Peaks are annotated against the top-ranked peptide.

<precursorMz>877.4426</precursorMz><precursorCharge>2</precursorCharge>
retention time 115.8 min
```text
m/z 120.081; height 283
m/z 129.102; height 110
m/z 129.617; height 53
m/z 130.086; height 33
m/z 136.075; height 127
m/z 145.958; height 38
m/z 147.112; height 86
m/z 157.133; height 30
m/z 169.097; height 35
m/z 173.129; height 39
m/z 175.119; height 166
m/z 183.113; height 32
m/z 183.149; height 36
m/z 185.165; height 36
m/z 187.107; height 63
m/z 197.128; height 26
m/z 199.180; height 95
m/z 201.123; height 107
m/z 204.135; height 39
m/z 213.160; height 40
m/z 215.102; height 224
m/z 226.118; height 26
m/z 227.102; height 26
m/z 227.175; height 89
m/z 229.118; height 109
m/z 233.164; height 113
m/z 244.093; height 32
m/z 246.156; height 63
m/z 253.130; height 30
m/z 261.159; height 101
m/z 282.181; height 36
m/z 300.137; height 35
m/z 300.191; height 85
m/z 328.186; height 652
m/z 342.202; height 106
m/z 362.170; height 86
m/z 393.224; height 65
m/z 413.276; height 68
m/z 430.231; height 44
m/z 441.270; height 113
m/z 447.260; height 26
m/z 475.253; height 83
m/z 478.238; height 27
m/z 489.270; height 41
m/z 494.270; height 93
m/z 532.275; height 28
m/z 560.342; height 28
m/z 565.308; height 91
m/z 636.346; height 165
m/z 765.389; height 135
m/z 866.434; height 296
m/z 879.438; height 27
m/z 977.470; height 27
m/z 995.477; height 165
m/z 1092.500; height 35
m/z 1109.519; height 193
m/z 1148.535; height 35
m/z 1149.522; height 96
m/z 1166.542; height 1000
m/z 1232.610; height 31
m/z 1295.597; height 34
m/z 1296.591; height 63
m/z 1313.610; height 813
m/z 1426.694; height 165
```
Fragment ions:
175.119  y1
246.156  y2
393.224  y3
494.270  y4
565.308  y5
636.346  y6
765.389  y7
866.434  y8
995.477  y9
1109.519  y10
1166.542  y11
1313.610  y12
1426.694  y13
215.102  b2
328.186  b3
441.270  b4
977.470  y9-H2O
1092.500  y10-NH3
1148.535  y11-H2O
1149.522  y11-NH3
1295.597  y12-H2O
1296.591  y12-NH3
187.107  a2
300.191  a3
413.276  a4
199.180  int(IL-CO)
201.123  int(DI-CO)
227.175  int(IL)
229.118  int(DI)
233.164  int(LF-CO)
244.093  int(NE)
261.159  int(LF)
342.202  int(DIL)
489.270  int(DILF)
120.081  imm(F)
Peptide: VDILFGNETEAATFAR (secure)
Modified residues: none
Chemical formula: C78H120N20O26
Theoretical neutral mass: 1752.8683 Da
Share of listed intensity explained: 82%
Bond coverage: 14 of 15
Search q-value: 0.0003
From protein: Adenosine kinase (ADK, P55263)
Residues: 234-249
Neutral mass: 1752.871 Da
Specificity: one end was not made by the enzyme
Residues the ladder does not order: V1-D2

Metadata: Sample species: Homo sapiens. Sample details: strain: MOLM-14; material: cells; genotype: NRAS G12C; extract: multiplexed kinase inhibitor bead enrichment. Digestion: trypsin. These are HCD spectra acquired on Q Exactive HF.